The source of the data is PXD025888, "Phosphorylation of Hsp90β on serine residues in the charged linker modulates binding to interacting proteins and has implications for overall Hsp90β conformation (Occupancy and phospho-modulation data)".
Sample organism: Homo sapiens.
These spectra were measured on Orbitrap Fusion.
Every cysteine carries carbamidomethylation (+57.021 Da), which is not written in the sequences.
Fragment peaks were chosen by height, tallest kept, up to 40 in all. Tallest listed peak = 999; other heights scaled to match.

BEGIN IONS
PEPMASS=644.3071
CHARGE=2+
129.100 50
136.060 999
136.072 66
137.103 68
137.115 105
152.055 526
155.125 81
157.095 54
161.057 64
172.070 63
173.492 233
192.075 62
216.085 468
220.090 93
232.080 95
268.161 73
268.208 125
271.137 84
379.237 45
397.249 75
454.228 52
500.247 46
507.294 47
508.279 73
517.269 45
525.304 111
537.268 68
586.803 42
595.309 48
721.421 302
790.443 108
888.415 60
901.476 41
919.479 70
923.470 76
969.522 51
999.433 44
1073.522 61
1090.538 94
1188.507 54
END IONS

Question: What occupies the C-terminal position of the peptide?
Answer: K, lysine.

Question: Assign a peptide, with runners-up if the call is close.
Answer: {"VGNES[+79.9663]PVQELK[+8.0142]": 0.99}

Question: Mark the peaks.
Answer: 155.13 [y_1]; 268.21 [y_2]; 397.25 [y_3]; 525.30 [y_4]; 721.42 [y_6]; 888.42 [y_7]; 157.10 [b_2]; 271.14 [b_3]; 137.12 [y_1-H2O]; 379.24 [y_3-H2O]; 507.29 [y_4-H2O]; 508.28 [y_4-NH3]; 790.44 [y_7-H3PO4]; 919.48 [y_8-H3PO4]; 517.27 [y_9-H3PO4^2]; 129.10 [a_2]; 595.31 [prec-H3PO4^2]; 454.23 [int PVQE]